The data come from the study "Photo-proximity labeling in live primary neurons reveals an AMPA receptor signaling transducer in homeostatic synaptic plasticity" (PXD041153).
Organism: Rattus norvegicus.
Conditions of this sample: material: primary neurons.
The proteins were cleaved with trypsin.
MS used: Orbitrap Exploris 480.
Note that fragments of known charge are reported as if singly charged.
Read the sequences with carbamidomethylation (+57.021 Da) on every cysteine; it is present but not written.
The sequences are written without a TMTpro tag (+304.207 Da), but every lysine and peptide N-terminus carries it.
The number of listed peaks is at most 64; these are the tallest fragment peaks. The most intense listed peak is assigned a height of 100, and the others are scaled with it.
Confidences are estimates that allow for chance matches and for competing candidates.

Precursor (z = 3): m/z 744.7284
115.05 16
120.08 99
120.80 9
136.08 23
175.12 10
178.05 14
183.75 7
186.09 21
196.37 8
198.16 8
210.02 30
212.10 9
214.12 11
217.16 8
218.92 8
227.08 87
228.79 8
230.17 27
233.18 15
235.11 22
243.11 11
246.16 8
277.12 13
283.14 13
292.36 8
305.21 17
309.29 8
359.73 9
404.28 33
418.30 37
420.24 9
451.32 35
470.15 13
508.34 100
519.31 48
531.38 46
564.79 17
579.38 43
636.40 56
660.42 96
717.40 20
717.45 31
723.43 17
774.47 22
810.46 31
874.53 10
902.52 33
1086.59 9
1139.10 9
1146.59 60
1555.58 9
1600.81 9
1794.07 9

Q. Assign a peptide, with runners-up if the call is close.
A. {"LLEGGQEDFESSGAGK": 0.99}

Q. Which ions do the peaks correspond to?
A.
  451.32 y1
  508.34 y2
  579.38 y3
  636.40 y4
  723.43 y5
  810.46 y6
  418.30 b1
  531.38 b2
  660.42 b3
  717.45 b4
  774.47 b5
  902.52 b6
  1146.59 b8
  874.53 a6
  115.05 internal-GG
  186.09 internal-GQ
  243.11 internal-GGQ
  277.12 internal-FE
  120.08 immonium F
  305.21 cleaved tag

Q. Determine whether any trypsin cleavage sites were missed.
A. It has none.

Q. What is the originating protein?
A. Keratin, type I cytoskeletal 9 (KRT9, P35527, Homo sapiens), residues 457 to 472.